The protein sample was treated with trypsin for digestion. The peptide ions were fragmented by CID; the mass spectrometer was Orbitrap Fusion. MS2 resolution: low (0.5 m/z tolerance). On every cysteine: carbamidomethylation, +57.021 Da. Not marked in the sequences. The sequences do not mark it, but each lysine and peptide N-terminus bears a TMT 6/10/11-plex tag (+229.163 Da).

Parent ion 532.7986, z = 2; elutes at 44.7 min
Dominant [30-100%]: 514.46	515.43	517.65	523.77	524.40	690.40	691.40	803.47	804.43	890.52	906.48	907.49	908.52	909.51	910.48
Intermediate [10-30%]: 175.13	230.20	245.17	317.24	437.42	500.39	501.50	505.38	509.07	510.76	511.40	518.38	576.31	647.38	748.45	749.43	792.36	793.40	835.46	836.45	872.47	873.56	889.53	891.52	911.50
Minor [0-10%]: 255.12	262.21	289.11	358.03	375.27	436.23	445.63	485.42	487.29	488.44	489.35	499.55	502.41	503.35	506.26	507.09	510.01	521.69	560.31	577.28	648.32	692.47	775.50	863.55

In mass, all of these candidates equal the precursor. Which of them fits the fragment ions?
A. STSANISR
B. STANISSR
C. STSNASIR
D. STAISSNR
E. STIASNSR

Answer: A
Series b and y, matched ions: 14 for A, 10 for B, 9 for C, 8 for D and 7 for E.

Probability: 99%
Interpreted peaks: 175.13 = y1; 262.21 = y2; 375.27 = y3; 560.31 = y5; 647.38 = y6; 748.45 = y7; 317.24 = b1; 505.38 = b3; 576.31 = b4; 690.40 = b5; 803.47 = b6; 890.52 = b7; 487.29 = b3-H2O; 872.47 = b7-H2O; 873.56 = b7-NH3; 775.50 = a6; 245.17 = y2-NH3 or y4++; 523.77 = precursor-H2O++; 577.28 = b4 iso1; 648.32 = y6 iso1; 691.40 = b5 iso1; 749.43 = y7 iso1; 804.43 = b6 iso1; 891.52 = b7 iso1